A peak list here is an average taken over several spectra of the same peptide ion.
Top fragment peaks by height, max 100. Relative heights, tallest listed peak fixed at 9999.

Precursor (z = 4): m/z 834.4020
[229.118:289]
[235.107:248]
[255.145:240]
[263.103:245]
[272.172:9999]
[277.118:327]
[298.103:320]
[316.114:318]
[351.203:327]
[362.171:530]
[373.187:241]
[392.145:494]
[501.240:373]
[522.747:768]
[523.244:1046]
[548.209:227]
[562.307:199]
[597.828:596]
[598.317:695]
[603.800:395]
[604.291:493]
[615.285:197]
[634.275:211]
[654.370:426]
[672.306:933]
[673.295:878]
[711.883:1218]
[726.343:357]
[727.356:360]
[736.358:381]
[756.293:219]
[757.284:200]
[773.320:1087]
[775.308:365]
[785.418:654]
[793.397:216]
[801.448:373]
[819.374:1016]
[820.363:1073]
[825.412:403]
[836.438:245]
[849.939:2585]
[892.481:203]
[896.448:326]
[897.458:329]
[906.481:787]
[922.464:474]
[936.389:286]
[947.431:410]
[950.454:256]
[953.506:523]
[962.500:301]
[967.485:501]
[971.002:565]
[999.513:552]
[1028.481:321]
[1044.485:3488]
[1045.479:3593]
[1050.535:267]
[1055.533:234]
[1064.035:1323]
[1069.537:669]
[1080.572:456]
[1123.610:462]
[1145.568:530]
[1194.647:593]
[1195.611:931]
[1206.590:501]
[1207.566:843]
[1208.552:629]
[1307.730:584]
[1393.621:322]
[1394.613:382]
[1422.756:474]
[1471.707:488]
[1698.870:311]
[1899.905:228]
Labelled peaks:
ion	m/z
y2	272.172
y9	1045.479
b15(2+)	849.939
b19(2+)	1064.035
b13(2+)	711.883
y7	820.363
y9(2+)	523.244
y6	673.295
b16(2+)	906.481
b14(2+)	785.418
b11(2+)	597.828
b11	1194.647
b12	1307.730
b17(2+)	971.002
b18(2+)	999.513
b20(2+)	1145.568
b8	953.506
internal DFE	392.145
b13	1422.756
b10	1123.610
b12(2+)	654.370
y4	501.240
internal PIRDED	726.343
internal FE	277.118
internal EGE-H2O	298.103
internal EGE	316.114
b15	1698.870
internal ID	229.118
internal DF-CO	235.107
internal DF	263.103
internal PQF	373.187
y2-NH3	255.145
b10(2+)	562.307
Possible identities: {"VKPIRDEDGLAIDFEIEGEYPQFGN[Deamidated]NDPR": 0.85, "VKPIRDEDGLAIDFEIEGEYPQFGNN[Deamidated]DPR": 0.10}
Too few site-determining ions to place the modification firmly.
Formula: C147H220N38O51
Theoretical neutral mass: 3333.5790 Da
Intensity explained: 59%

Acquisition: The sample analysed here came from Escherichia coli. Fragmentation mode: HCD.